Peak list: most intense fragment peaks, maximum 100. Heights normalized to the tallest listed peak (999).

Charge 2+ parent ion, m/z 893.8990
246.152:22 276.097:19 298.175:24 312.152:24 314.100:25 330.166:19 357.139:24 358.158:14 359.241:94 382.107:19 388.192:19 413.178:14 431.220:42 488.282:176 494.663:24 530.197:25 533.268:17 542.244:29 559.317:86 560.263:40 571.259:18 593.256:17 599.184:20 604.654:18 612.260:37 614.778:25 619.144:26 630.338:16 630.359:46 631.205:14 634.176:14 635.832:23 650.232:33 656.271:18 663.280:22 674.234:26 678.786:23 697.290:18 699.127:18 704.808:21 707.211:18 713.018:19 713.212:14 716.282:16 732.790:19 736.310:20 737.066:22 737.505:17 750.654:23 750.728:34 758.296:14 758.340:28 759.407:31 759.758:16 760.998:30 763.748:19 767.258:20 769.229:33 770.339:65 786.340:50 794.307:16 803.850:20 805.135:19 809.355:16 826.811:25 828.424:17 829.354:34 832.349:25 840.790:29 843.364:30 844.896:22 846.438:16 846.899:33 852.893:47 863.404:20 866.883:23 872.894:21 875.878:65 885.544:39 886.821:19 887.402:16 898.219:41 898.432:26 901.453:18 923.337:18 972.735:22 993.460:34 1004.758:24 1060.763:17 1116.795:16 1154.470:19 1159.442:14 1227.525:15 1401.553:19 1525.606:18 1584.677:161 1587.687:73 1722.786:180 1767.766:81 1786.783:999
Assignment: TTLDESM(ox)M(ox)SEAAEIAR (99%)
Elemental formula: C70H119N19O31S2; Monoisotopic mass: 1785.7761 Da; Precursor mass error: +4.1 ppm; Backbone bonds with an ion: 13 of 15; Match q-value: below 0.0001; Source protein: Signal recognition particle protein (srp, A0A0H3CCF4); Location: 196-211; Observed mass: 1785.783 Da; Order not shown by the fragments: S6-M7, A15-R16
Matched peaks: 1786.783 is prec; 488.282 is y4; 1584.677 is y14; 359.241 is y3; 559.317 is y5; 630.359 is y6; 431.220 is b4; 560.263 is b5; 993.460 is y9; 759.407 is y7; 843.364 is y15²⁺; 542.244 is b5-H2O; 312.152 is internal TLD-H2O; 298.175 is b3-H2O; 678.786 is y12²⁺; 246.152 is y2; 736.310 is y13²⁺; 330.166 is internal TLD; 382.107 is internal SM(ox)M(ox); 923.337 is b8-H2O; 828.424 is y8-H2O; 846.438 is y8; 1227.525 is y11; 358.158 is internal LDE

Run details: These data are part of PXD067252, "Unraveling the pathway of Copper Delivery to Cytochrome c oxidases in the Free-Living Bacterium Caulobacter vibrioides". The sample analysed here came from Caulobacter vibrioides NA1000. Conditions of this sample: strain: NA1000; material: whole cells. Enzyme: trypsin. The instrument in this experiment was timsTOF Pro.